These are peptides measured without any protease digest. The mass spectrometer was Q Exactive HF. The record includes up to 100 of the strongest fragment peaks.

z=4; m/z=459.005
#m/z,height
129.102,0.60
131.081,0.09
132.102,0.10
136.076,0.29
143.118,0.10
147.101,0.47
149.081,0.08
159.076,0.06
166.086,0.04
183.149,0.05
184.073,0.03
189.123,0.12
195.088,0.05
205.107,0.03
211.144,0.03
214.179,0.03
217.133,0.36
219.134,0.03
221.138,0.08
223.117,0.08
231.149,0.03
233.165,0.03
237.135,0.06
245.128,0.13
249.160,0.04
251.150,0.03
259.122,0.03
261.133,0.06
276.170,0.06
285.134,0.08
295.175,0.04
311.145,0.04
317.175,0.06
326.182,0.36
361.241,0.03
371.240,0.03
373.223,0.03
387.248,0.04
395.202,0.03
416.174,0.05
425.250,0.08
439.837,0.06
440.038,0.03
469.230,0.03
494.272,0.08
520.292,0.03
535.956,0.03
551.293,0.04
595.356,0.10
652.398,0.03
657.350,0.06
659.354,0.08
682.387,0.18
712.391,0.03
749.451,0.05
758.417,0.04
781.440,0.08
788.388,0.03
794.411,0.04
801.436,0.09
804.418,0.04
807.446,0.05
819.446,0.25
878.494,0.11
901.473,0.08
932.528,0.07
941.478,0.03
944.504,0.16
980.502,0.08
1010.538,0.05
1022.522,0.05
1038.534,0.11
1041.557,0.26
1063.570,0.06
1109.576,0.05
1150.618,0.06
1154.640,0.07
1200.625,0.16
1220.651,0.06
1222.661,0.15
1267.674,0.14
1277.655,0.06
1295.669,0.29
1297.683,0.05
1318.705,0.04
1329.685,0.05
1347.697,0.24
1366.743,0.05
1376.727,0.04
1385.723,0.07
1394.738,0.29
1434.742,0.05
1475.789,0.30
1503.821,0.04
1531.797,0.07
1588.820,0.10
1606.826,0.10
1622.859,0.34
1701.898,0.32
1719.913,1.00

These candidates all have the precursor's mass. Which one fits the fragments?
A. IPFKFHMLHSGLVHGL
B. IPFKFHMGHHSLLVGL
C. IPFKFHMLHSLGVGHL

A
Count the b and y ions that match: 18 for A, 12 for B and 16 for C.

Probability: 99%
Fragment assignments: 132.102 y1 | 183.149 a2 | 189.123 y2 | 195.088 internal-HG | 211.144 b2 | 217.133 internal-PF-CO | 237.135 internal-VH | 245.128 internal-PF | 251.150 internal-LH | 276.170 internal-FK | 285.134 internal-FH | 326.182 y3 | 373.223 internal-PFK | 395.202 internal-LHSG | 416.174 internal-FHM | 425.250 y4 | 520.292 internal-PFKF | 595.356 y6 | 657.350 internal-PFKFH | 682.387 y7 | 788.388 internal-PFKFHM | 801.436 y8-H2O | 819.446 y8 | 901.473 b7 | 932.528 y9 | 1063.570 y10 | 1200.625 y11 | 1267.674 a11 | 1277.655 b11-H2O | 1295.669 b11 | 1329.685 y12-H2O | 1347.697 y12 | 1475.789 y13 | 1622.859 y14 | 1701.898 b15 | 1719.913 y15